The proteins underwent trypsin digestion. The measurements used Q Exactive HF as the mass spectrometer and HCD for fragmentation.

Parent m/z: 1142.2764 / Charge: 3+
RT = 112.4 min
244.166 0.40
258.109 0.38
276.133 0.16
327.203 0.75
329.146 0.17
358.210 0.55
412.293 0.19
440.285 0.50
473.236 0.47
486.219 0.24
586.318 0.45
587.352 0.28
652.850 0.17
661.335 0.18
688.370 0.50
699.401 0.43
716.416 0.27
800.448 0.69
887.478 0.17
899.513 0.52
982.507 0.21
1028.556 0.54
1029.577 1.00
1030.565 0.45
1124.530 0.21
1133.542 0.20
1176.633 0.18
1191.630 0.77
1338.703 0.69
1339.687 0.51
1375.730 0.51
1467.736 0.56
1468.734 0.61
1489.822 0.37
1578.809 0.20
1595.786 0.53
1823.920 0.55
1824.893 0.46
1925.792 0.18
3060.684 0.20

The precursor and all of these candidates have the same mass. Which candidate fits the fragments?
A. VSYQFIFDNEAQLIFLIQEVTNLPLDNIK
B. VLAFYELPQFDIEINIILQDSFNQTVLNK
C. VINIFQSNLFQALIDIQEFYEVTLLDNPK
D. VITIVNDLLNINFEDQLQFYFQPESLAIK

VINIFQSNLFQALIDIQEFYEVTLLDNPK, choice C.

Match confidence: 0.99
Peak assignments: {"1029.58": "b9", "1191.63": "y10", "327.20": "b3", "1338.70": "y11", "800.45": "y7", "1468.73": "y12 13C", "1467.74": "y12", "358.21": "y3", "1823.92": "y15", "1028.56": "y9", "1595.79": "y13", "899.51": "y8", "1375.73": "b12", "440.29": "b4", "473.24": "y4", "586.32": "y5", "699.40": "y6", "244.17": "y2", "258.11": "QE internal", "587.35": "b5", "486.22": "DIQE internal", "412.29": "a4", "1176.63": "b10", "661.34": "y11-NH3 2+", "276.13": "FQ internal"}